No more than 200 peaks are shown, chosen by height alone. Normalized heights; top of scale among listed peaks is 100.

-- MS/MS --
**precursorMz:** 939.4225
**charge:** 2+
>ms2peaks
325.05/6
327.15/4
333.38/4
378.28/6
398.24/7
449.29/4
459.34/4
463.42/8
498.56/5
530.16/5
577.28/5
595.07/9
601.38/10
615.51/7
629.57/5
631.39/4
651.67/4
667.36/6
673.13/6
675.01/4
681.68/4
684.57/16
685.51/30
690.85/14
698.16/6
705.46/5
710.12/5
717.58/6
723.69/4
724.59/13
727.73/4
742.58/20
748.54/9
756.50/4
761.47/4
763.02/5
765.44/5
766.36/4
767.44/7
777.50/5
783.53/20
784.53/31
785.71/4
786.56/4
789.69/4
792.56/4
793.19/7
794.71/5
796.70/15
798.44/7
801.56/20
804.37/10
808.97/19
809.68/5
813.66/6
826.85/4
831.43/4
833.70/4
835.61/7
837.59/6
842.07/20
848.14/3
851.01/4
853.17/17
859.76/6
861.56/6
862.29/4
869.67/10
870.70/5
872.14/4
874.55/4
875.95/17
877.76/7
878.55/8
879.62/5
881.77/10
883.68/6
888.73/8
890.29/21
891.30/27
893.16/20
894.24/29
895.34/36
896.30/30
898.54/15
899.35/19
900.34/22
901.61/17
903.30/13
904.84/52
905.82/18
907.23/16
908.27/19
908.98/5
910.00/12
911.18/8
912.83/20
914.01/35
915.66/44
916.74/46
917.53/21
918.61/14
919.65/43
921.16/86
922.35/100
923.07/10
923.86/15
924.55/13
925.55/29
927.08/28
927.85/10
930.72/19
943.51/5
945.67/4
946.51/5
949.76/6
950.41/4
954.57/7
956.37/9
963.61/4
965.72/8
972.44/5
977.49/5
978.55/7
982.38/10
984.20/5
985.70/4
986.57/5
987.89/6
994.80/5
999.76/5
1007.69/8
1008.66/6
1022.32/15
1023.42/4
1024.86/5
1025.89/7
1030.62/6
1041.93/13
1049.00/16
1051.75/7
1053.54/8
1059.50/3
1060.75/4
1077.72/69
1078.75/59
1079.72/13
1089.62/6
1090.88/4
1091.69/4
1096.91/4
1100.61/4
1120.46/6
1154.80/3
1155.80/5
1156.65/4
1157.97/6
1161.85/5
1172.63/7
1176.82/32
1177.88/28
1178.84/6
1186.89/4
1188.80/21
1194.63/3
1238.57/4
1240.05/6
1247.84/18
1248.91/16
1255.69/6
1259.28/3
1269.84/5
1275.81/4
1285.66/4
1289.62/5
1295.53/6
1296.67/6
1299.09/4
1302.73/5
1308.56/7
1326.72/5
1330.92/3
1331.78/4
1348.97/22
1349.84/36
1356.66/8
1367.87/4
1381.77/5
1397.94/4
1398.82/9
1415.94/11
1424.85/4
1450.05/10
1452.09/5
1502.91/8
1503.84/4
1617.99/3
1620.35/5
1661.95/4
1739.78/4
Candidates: {"ASENQTAVDQEELSDNK": "uncertain"}
Neutral mass: 1876.830 Da
Peak labels: 1077.72 y9+; 1078.75 y9+ iso1; 916.74 b9+; 895.34 y16-H2O++; 1176.82 y10+; 784.53 b8-NH3+; 685.51 b7-NH3+; 1177.88 y10+ iso1; 1348.97 y12+; 801.56 b8+; 783.53 b8-H2O+; 930.72 precursor-H2O++; 1247.84 y11+; 1248.91 y11+ iso1; 684.57 b7-H2O+; 898.54 b9-H2O+; 1415.94 b13+; 1398.82 b13-NH3+; 463.42 y4+; 1502.91 b14+; 1155.80 b11-H2O+; 705.46 y6+; 1302.73 b12+; 631.39 b6+; 785.71 b8-NH3+ iso1; 1503.84 b14+ iso1; 945.67 y8-NH3+; 1397.94 b13-H2O+; 1617.99 b15+; 1330.92 y12-H2O+

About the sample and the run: Sampled organism(s): Selaginella moellendorffii. The sample: run type: fraction series; material: green tissue; extract: native protein extract, size exclusion chromatography; fraction: SEC fraction 06. Proteins were digested with trypsin. Instrument | Orbitrap Fusion Lumos. Expect fragment mass errors of up to 0.5 m/z.